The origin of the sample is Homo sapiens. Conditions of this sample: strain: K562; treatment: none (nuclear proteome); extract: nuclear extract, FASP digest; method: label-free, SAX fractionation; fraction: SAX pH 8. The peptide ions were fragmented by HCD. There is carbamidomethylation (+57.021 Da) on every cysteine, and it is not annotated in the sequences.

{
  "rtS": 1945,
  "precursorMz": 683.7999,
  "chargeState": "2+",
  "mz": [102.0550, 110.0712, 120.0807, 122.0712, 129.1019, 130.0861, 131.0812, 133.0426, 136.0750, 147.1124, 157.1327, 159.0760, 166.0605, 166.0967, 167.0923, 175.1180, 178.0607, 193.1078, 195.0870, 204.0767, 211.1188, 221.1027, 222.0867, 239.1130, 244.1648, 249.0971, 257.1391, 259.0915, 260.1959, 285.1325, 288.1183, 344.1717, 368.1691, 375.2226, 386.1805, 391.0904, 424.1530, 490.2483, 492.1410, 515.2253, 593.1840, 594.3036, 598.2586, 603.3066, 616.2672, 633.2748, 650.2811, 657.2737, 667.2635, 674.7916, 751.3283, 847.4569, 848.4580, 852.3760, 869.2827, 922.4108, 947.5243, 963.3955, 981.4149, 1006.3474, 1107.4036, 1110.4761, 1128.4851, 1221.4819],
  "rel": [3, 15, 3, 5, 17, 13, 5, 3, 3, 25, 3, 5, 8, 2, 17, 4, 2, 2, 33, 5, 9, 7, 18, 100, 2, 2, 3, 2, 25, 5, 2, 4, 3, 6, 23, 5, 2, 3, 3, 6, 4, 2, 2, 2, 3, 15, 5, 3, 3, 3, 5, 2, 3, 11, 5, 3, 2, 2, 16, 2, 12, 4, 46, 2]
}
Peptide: THFETTCDDIK
How sure: 99%
Calculated mass: 1365.5871 Da
Error: -1.3 ppm
Explained intensity: 71%
Cleavages seen: 10 of 10
Measured neutral mass: 1365.585 Da
Order taken from the database: none
Identified fragments: E immonium (102.06) | H immonium (110.07) | F immonium (120.08) | y1-H2O (129.10) | y1-NH3 (130.09) | C(cam) immonium (133.04) | y1 (147.11) | a2 (211.12) | b2-H2O (221.10) | b2 (239.11) | int(HF-CO) (257.14) | y2 (260.20) | int(HF) (285.13) | b3-H2O (368.17) | y3 (375.22) | b3 (386.18) | int(CDD) (391.09) | y4 (490.25) | int(TCDD) (492.14) | b4 (515.23) | b5-H2O (598.26) | b5 (616.27) | y10++ (633.27) | y5 (650.28) | prec-H2O++ (674.79) | y6 (751.33) | y7 (852.38) | y8 (981.41) | b9 (1107.40) | y9-H2O (1110.48) | y9 (1128.49)